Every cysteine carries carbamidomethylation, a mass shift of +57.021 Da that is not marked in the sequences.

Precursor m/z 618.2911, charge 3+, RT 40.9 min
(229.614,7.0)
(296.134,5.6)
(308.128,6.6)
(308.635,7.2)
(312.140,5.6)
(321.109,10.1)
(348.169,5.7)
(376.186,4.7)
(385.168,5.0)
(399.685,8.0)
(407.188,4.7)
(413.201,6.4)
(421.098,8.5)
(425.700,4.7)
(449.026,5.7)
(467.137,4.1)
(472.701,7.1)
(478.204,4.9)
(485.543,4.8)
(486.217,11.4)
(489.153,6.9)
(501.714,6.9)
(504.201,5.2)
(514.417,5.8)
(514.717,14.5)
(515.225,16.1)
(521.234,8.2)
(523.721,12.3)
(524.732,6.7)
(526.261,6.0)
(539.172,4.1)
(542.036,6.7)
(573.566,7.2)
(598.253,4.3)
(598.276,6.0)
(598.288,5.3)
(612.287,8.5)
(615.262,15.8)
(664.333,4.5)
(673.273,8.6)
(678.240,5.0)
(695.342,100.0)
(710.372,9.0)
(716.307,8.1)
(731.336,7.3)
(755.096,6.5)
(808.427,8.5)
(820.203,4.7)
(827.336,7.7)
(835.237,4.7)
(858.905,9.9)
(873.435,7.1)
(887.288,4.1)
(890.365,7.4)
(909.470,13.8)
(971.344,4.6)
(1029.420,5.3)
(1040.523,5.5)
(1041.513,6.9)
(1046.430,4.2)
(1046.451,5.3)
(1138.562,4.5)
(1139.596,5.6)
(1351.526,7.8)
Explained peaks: y4+ (598.29), y5+ +P (695.34), y6+ +I (808.43), y7+ +T (909.47), y8+ +M (1040.52), b5+ (486.22), b6+ +E (615.26), b6++ (308.13), b7+ +T (716.31), b8++ +P (407.19), b9++ +M (472.70), p-H2O+++ (612.29), int(PEFF) (521.23)
Candidates, best first:
#1 HGPGHETPMTIPEFFR, 0.99
Chemical formula: C84H121N23O23S
Error: -11.4 ppm
Cleavages seen: 8 of 15
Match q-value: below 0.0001
Residues the ladder does not order: H1-H5, E13-R16

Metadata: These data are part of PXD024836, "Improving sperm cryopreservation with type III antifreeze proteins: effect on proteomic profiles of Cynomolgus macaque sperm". Sample details: organism: Macaca fascicularis; material: sperm. Proteins were digested with trypsin. The peptides were measured on timsTOF Pro.